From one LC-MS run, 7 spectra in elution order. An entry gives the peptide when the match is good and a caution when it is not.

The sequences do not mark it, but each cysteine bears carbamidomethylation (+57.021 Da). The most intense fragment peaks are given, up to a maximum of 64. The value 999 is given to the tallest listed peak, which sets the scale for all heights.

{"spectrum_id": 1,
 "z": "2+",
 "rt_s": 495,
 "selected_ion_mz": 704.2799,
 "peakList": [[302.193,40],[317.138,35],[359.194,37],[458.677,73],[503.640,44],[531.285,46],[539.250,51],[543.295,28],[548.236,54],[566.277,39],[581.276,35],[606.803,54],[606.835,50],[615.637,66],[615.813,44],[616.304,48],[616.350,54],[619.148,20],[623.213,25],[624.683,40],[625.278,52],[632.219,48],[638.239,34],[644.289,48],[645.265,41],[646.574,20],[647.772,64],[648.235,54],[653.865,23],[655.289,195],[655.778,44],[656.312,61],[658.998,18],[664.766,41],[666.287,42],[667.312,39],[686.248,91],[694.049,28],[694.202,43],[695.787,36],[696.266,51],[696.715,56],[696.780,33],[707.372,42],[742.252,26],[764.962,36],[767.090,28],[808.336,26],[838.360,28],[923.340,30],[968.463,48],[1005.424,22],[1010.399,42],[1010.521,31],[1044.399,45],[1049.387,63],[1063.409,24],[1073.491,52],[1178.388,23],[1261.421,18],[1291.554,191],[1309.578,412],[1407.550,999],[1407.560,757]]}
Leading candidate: TKETDS[+79.9663]PST[+79.9663]PGK
Match confidence: 0.30
Other possibilities: TKETDS[+79.9663]PS[+79.9663]TPGK, 0.20; TKET[+79.9663]DSPST[+79.9663]PGK, 0.20; TKET[+79.9663]DSPS[+79.9663]TPGK, 0.15
Precursor neutral mass: 1406.545 Da
Identified fragments (first sequence): 359.194 b3, 644.289 b6-H3PO4, 655.289 p-H3PO4²⁺, 666.287 y6, 742.252 b6, 1178.388 y10, 1261.421 b11

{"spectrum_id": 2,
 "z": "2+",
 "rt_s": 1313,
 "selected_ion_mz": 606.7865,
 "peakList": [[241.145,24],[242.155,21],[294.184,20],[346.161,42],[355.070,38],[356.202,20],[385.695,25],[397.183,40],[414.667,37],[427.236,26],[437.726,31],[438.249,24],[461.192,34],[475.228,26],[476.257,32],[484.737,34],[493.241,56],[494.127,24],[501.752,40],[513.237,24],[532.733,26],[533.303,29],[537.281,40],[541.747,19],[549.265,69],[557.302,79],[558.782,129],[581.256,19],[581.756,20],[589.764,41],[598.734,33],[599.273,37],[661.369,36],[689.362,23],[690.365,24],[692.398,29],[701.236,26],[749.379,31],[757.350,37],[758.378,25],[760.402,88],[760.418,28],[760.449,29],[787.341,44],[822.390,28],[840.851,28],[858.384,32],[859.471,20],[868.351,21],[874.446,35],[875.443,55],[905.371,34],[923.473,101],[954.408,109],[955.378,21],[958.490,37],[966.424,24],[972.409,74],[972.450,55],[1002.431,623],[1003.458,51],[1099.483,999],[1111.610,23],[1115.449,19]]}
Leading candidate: LPPEY[+79.9663]ASTVR
Match confidence: 0.75
Precursor neutral mass: 1211.558 Da
Identified fragments: 533.303 y5, 905.371 y7, 1002.431 y8, 1099.483 y9

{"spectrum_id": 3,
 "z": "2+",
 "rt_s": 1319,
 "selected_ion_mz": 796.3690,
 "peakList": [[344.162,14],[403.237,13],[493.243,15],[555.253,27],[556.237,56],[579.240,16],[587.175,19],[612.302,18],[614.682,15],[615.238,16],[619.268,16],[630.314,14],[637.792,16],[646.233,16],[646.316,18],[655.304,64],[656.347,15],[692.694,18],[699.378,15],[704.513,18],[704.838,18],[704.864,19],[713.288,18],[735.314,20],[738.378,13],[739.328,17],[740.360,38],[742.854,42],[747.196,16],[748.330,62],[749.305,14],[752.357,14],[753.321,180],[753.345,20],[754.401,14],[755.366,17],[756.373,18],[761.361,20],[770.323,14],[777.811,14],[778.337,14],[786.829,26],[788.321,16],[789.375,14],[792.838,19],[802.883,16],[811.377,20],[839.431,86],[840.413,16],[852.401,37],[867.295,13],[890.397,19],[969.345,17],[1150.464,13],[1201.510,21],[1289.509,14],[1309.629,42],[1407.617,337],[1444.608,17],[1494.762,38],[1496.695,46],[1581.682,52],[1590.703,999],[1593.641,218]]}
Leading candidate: ALPDSQQVPSS[+79.9663]PASK
Match confidence: 0.55
Other possibilities: ALPDSQQVPSSPAS[+79.9663]K, 0.20; ALPDSQQVPS[+79.9663]SPASK, 0.15
Precursor neutral mass: 1590.723 Da
Identified fragments (first sequence): 556.237 PDSQQ internal, 612.302 b6, 655.304 PDSQQV internal, 735.314 y7-H2O, 740.360 b7, 753.321 y7, 839.431 b8, 1407.617 y13

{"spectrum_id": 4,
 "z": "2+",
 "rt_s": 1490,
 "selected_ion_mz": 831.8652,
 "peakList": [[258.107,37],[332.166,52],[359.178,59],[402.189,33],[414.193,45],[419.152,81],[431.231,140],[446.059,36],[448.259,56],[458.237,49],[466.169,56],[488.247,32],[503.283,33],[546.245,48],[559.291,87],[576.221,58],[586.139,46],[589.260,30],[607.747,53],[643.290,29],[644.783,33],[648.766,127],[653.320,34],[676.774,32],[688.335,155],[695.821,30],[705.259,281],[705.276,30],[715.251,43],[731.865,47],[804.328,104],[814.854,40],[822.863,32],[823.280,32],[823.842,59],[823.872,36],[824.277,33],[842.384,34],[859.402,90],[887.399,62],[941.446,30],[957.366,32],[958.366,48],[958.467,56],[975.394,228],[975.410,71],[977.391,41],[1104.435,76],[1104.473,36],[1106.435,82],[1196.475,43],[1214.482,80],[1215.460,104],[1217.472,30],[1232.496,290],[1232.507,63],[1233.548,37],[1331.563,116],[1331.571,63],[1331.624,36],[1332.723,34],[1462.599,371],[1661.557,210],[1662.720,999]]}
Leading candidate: TVMVQEGNVESAY[+79.9663]R
Match confidence: 0.99
Molecular formula: C66H108N19O27PS
Explained intensity: 63%
Precursor neutral mass: 1661.716 Da
Identified fragments: 258.107 QE internal, 332.166 b3, 431.231 b4, 559.291 b5, 576.221 y4, 607.747 y10-H2O²⁺, 688.335 b6, 705.259 y5, 804.328 y6, 822.863 p-H2O²⁺, 859.402 b8, 941.446 b9-NH3, 958.366 y8-NH3, 958.467 b9, 975.394 y8, 1104.435 y9, 1214.482 y10-H2O, 1215.460 y10-NH3, 1232.496 y10, 1331.563 y11, 1462.599 y12, 1662.720 p

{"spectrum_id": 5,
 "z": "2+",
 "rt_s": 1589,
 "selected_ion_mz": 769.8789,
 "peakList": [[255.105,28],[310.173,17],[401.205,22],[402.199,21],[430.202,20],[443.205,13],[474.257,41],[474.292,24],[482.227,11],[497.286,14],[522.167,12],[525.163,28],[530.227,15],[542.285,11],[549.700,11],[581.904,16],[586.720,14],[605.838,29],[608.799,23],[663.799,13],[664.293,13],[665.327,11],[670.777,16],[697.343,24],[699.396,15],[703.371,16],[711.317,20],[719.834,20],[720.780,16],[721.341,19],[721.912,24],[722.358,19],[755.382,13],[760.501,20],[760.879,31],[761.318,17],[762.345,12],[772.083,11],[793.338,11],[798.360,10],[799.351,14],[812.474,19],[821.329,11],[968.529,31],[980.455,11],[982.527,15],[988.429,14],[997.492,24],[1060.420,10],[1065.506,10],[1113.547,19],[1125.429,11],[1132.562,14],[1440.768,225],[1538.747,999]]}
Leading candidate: VLDDVSIRS[+79.9663]PETK
Match confidence: 0.85
Molecular formula: C62H108N17O26P
Explained intensity: 54%
Precursor neutral mass: 1537.743 Da
Identified fragments: 310.173 b3-H2O, 474.257 y4, 542.285 b5, 663.799 y11²⁺, 760.879 p-H2O²⁺, 812.474 y7-H3PO4, 980.455 y8-NH3, 1065.506 b9, 1538.747 p

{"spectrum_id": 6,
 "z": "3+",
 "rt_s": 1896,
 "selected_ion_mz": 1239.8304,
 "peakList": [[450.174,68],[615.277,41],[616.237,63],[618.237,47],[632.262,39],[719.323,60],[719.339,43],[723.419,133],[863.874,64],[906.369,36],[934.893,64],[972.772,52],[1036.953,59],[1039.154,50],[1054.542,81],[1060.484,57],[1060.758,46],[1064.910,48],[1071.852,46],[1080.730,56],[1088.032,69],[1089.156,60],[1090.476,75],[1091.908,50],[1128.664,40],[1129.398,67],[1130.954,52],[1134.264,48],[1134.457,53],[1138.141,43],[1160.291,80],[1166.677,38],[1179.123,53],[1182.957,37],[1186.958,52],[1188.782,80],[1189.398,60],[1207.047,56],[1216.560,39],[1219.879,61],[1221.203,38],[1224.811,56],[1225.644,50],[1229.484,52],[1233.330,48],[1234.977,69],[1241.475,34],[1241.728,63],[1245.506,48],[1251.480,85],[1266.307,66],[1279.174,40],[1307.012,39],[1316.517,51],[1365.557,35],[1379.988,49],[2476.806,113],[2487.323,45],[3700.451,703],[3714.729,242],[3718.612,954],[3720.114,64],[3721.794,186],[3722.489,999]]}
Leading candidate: QGSGSSQPMEVQEGY[+79.9663]GFGSGDDPYSS[+79.9663]AEPHVSGVK
Match confidence: 0.55
Other possibilities: QGSGSSQPMEVQEGY[+79.9663]GFGSGDDPY[+79.9663]SSAEPHVSGVK, 0.20; QGSGSSQPMEVQEGY[+79.9663]GFGSGDDPYS[+79.9663]SAEPHVSGVK, 0.10
Precursor neutral mass: 3716.469 Da
Identified fragments (first sequence): 632.262 b7, 719.323 y13²⁺, 723.419 y7, 906.369 y17²⁺, 934.893 y18²⁺, 1036.953 y20²⁺, 1090.476 y10, 1186.958 y22²⁺, 1251.480 y23²⁺, 1307.012 y24-NH3²⁺

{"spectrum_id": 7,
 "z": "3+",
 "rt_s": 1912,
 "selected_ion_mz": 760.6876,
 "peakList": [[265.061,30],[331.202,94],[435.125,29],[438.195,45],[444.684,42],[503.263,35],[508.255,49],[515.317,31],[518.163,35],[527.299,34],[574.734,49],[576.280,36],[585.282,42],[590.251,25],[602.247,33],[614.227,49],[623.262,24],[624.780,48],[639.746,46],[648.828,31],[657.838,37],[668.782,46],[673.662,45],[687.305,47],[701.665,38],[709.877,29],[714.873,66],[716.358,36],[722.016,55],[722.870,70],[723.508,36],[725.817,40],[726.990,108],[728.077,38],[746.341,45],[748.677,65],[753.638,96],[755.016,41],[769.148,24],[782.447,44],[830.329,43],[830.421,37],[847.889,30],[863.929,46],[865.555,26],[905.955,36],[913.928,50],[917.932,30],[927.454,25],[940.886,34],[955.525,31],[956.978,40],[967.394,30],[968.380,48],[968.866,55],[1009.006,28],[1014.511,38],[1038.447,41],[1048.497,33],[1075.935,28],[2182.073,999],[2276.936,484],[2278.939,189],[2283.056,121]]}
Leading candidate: S[+79.9663]PSTTYLHTPTPSEDAAIPSK
Match confidence: 0.75
Other possibilities: SPSTTY[+79.9663]LHTPTPSEDAAIPSK, 0.05
Precursor neutral mass: 2279.041 Da
Identified fragments (first sequence): 265.061 b2, 331.202 y3, 435.125 b4-H2O, 515.317 y5, 624.780 b11-H2O²⁺, 648.828 y13-NH3²⁺, 725.817 b13²⁺, 755.016 p-NH3³⁺, 830.329 b7, 830.421 y8, 863.929 y16²⁺, 905.955 y17-NH3²⁺, 967.394 b8, 1014.511 y10, 1048.497 y20-NH3²⁺

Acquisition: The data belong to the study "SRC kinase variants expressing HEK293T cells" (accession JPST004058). Sample origin: Homo sapiens. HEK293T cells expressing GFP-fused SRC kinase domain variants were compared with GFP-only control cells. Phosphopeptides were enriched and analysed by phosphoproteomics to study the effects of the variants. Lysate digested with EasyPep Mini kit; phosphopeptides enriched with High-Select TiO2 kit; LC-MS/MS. Sample details: strain: HEK293T; material: cell lysate; extract: TiO2 phosphopeptide enrichment. Proteolytic enzyme: trypsin.